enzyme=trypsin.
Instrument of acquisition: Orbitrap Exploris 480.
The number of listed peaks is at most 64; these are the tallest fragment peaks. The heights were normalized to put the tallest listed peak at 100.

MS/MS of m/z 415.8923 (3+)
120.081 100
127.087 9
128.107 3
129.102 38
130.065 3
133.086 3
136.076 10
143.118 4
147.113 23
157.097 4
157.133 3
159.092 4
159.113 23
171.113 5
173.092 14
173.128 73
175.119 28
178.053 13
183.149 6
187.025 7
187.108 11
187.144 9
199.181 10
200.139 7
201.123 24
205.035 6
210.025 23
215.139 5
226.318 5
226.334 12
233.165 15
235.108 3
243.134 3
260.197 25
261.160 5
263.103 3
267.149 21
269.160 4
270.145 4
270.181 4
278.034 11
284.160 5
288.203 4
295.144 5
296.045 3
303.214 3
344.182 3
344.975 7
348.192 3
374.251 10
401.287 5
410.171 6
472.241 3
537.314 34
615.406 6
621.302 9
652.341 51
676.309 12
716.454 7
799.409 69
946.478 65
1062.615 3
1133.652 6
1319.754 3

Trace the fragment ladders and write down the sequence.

The precursor at m/z 415.8923, charge 3+, has a neutral mass of 1244.655 Da.

y series | from C-terminus | start H2O + H+ (19.018):
y1 175.119: +156.101 = R
y2 303.214: +128.095 = K
y3 374.251: +71.037 = A
y4 537.314: +163.063 = Y
y5 652.341: +115.027 = D
y6 799.409: +147.068 = F
y7 946.478: +147.069 = F
End of the y ladder to MH+: 299.18 = residues not identified by this step

Partial sequence: [gap 299.18]FFDYAKR.

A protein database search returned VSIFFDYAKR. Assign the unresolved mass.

299.18 = VSI (calculated 299.185)
The whole peptide comes to 1244.655 Da, against 1244.655 measured.

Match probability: 99%
Fragment matches:
ion	m/z
y1 +R	175.119
y2 +K	303.214
y3 +A	374.251
y4 +Y	537.314
y4++	269.160
y5 +D	652.341
y6 +F	799.409
y7 +F	946.478
b2 +VS	187.108
a2	159.113
SI-CO internal	173.128
AK internal	200.139
SI internal	201.123
IF-CO internal	233.165
YA internal	235.108
IF internal	261.160
FD internal	263.103
FF-CO internal	267.149
FF internal	295.144
SIF internal	348.192
FFD internal	410.171
immonium F	120.081
immonium Y	136.076